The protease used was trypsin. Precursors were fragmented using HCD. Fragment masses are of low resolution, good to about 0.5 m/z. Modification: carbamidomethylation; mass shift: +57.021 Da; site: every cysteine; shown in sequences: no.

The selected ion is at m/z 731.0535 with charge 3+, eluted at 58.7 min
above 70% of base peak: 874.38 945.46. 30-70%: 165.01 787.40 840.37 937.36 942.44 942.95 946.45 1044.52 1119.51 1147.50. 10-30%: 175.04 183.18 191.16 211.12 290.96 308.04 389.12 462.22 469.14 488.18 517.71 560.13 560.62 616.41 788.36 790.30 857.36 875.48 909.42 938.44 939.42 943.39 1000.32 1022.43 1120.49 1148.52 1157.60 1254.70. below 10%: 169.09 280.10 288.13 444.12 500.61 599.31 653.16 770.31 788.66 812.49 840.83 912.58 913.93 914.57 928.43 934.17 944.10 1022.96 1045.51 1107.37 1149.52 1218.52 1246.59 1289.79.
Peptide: FCGTFRPAPLVASGNQVTLR
Match confidence: 0.99
Other contenders: none in contention
Monoisotopic mass: 2190.1368 Da | Error: +0.9 ppm | Matched intensity: 65% | Neutral mass: 2190.139 Da | Residues the ladder does not order: T4-F5, R6-A8, G14-N15
Assignments: y(1) at 175.04, b(3)++ at 183.18, a(2) at 280.10, y(2) at 288.13, b(2) at 308.04, y(3) at 389.12, b(8)++ at 469.14, y(4) at 488.18, b(9)++ at 517.71, y(5)-NH3 at 599.31, y(5) at 616.41, y(7)-NH3 at 770.31, y(7) at 787.40, b(15)++ at 788.66, y(15)++ at 790.30, y(8)-NH3 at 857.36, y(8) at 874.38, y(8) iso1 at 875.48, a(8) at 909.42, y(17)++ at 913.93, y(9)-NH3 at 928.43, b(8) at 937.36, b(8) iso1 at 938.44, y(18)++ at 942.44, y(9) at 945.46, y(9) iso1 at 946.45, y(19)++ at 1022.43, y(10) at 1044.52, y(10) iso1 at 1045.51, b(10) at 1147.50, b(10) iso1 at 1148.52, y(11) at 1157.60, b(11) at 1246.59, y(12) at 1254.70